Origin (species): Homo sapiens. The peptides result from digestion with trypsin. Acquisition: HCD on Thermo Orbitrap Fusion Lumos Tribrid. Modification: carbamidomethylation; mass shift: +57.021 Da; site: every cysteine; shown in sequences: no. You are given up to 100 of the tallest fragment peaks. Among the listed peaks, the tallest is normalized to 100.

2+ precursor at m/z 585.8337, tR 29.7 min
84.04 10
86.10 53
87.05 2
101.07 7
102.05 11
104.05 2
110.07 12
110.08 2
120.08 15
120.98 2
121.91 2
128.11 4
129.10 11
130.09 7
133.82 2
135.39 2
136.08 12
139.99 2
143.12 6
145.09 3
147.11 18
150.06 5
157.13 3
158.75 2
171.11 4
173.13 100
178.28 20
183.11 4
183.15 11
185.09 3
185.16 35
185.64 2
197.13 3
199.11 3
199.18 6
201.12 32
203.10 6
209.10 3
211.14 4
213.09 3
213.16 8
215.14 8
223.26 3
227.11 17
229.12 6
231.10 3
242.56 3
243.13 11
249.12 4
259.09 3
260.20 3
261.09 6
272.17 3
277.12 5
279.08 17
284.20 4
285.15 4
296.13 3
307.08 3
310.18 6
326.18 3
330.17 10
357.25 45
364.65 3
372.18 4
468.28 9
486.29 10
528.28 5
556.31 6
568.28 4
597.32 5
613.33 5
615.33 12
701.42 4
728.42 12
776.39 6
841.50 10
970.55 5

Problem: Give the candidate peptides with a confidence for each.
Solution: TVELIEEPIK (confidence 0.99)

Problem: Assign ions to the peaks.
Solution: 84.04 -> imm. E-H2O, 86.10 -> imm. L/I, 102.05 -> imm. E, 129.10 -> y1-H2O, 130.09 -> y1-NH3, 147.11 -> y1, 173.13 -> a2, 183.11 -> b2-H2O, 183.15 -> internal-PI-CO, 201.12 -> b2, 211.14 -> internal-PI, 215.14 -> internal-EL-CO, 229.12 -> internal-VE, 231.10 -> internal-EE-CO, 243.13 -> internal-EL, 259.09 -> internal-EE, 260.20 -> y2, 330.17 -> b3, 357.25 -> y3, 372.18 -> internal-IEE, 468.28 -> y4-H2O, 486.29 -> y4, 597.32 -> y5-H2O, 615.33 -> y5, 728.42 -> y6, 841.50 -> y7, 970.55 -> y8

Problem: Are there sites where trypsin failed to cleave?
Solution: No missed cleavages.

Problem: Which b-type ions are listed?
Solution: b2 and b3.